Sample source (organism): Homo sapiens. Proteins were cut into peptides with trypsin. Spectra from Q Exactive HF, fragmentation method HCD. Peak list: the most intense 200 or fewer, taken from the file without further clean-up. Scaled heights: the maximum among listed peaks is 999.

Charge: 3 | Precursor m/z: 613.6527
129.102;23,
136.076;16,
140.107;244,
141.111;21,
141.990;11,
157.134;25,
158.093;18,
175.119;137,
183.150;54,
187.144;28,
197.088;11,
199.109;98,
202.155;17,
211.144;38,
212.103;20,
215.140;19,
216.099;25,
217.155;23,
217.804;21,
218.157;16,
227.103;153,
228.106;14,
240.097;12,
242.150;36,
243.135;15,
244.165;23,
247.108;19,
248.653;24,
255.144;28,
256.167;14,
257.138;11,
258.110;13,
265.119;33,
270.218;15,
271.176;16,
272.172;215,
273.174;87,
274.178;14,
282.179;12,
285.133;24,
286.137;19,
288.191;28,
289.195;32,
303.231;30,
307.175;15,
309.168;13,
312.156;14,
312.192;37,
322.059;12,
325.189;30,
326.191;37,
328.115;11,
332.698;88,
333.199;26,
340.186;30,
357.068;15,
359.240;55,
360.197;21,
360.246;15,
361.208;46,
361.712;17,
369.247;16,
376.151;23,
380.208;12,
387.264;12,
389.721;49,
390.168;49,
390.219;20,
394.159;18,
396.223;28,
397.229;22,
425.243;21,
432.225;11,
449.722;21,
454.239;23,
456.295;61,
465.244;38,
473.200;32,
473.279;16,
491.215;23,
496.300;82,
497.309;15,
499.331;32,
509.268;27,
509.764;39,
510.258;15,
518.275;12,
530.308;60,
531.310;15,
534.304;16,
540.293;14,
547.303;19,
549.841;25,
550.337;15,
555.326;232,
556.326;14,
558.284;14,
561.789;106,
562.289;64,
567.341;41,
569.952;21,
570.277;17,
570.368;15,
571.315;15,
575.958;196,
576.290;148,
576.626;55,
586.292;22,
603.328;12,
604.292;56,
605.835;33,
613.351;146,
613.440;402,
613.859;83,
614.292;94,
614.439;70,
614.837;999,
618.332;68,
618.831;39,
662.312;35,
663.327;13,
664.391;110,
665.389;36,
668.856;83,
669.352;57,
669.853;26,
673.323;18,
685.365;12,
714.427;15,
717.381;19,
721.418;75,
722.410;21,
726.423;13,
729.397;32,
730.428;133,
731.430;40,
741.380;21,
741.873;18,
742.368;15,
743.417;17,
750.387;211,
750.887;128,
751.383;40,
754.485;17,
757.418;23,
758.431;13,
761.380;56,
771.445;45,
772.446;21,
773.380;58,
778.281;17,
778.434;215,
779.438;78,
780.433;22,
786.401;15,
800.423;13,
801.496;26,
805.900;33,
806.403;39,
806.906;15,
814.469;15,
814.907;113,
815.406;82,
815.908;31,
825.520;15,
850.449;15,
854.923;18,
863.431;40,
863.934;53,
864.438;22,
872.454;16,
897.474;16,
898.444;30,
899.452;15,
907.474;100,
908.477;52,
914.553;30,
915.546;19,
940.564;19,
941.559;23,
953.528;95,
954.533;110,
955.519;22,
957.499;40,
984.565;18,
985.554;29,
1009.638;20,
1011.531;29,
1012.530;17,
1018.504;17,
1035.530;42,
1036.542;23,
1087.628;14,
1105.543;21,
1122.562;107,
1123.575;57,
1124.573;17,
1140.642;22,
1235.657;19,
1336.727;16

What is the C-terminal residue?
Arginine, written R.

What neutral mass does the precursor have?
The value is 1837.936 Da, the product of (m/z − 1.00728) and 3.

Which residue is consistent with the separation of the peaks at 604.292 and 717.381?
The distance between the peaks is 113.089, which fits the residue mass of leucine or isoleucine (L/I), 113.084.

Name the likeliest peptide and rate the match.
- LPEYTLSQEGGPAHK[+56.0262]R, highly likely

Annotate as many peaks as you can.
mz,ion
175.119,y1
359.240,y2
496.300,y3
248.653,y3++
567.341,y4
664.391,y5
332.698,y5++
721.418,y6
361.208,y6++
778.434,y7
389.721,y7++
907.474,y8
454.239,y8++
1035.530,y9
518.275,y9++
1122.562,y10
561.789,y10++
1235.657,y11
618.332,y11++
668.856,y12++
750.387,y13++
814.907,y14++
863.431,y15++
575.958,y15+++
211.144,b2
340.186,b3
604.292,b5
717.381,b6
158.093,y1-NH3
1018.504,y9-NH3
509.268,y9-H2O++
509.764,y9-NH3++
1105.543,y10-NH3
741.380,y13-H2O++
805.900,y14-H2O++
806.403,y14-NH3++
854.923,y15-NH3++
586.292,b5-H2O
786.401,b7-H2O
183.150,a2
312.192,a3
187.144,internal-TL-CO
199.109,internal-PE-CO
212.103,internal-GGP
215.140,internal-TL
216.099,internal-SQ
227.103,internal-PE
240.097,internal-QE-H2O
247.108,internal-YT-H2O
258.110,internal-QE
265.119,internal-YT
376.151,internal-EYT-H2O
390.168,internal-PEY
394.159,internal-EYT
491.215,internal-PEYT
136.076,Y immonium
228.106,internal-PE isotope
333.199,y5++ isotope
360.246,y2 isotope
361.712,y6++ isotope
390.219,y7++ isotope
562.289,y10++ isotope
576.290,y15+++ isotope
576.626,y15+++ 2nd isotope
618.831,y11++ isotope
665.389,y5 isotope
669.352,y12++ isotope
669.853,y12++ 2nd isotope
750.887,y13++ isotope
751.383,y13++ 2nd isotope
779.438,y7 isotope
806.906,y14-NH3++ isotope
815.406,y14++ isotope
815.908,y14++ 2nd isotope
863.934,y15++ isotope
864.438,y15++ 2nd isotope
908.477,y8 isotope
1036.542,y9 isotope
1123.575,y10 isotope
1124.573,y10 2nd isotope